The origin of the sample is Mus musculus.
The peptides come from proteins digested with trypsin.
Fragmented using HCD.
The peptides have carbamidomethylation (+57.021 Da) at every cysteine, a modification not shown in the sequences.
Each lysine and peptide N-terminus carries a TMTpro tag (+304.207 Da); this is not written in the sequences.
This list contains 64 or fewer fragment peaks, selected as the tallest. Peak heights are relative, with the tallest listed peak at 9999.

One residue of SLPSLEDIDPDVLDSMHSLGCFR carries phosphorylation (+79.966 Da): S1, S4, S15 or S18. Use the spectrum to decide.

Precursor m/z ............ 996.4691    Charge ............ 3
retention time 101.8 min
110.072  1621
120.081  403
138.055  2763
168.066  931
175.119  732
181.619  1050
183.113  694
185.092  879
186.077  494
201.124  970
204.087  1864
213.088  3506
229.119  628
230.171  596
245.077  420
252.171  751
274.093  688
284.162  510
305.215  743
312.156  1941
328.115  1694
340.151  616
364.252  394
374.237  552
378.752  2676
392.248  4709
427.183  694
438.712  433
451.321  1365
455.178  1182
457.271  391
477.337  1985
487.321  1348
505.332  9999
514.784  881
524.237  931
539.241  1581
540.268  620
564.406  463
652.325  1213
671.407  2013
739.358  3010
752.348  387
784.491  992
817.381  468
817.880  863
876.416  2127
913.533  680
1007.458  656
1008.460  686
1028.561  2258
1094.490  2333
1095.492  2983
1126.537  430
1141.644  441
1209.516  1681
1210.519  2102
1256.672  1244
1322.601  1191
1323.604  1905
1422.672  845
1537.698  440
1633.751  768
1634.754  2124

The modification must be on S4, not on S1, to fit b_1 at 392.248 and b_2 at 505.332. What is seen for y_9 at 1094.490, y_10 at 1209.516 and y_11 at 1322.601 fits S4 and does not fit S15. Supporting ion data: y_6 at 739.358, y_7 at 876.416 and y_9 at 1094.490. Fit: S4, not S18. It sits on S4: SLPS(ph)LEDIDPDVLDSMHSLGCFR.

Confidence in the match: confident
Peak identities: y_1 (175.119); y_4 (539.241); y_5 (652.325); y_6 (739.358); y_7 (876.416); y_7²⁺ (438.712); y_8 (1007.458); y_9 (1094.490); y_10 (1209.516); y_11 (1322.601); y_14 (1633.751); y_14²⁺ (817.381); b_1 (392.248); b_2 (505.332); b_7 (1126.537); b_2-H2O (487.321); b_4-H3PO4 (671.407); b_5-H3PO4 (784.491); b_6-H3PO4 (913.533); b_7-H3PO4 (1028.561); b_8-H3PO4 (1141.644); b_9-H3PO4 (1256.672); a_1 (364.252); a_2 (477.337); int(SL-H2O) (183.113); int(DP-CO) (185.092); int(SL) (201.124); int(DP) (213.088); int(DI) (229.119); int(ED) (245.077); int(PDV) (312.156); int(DPD) (328.115); int(DPDV) (427.183); int(PDVLD) (540.268); imm H (110.072); imm F (120.081); intact tag (305.215); y_14²⁺+i (817.880); y_8+i (1008.460); y_9+i (1095.492); y_10+i (1210.519); y_11+i (1323.604)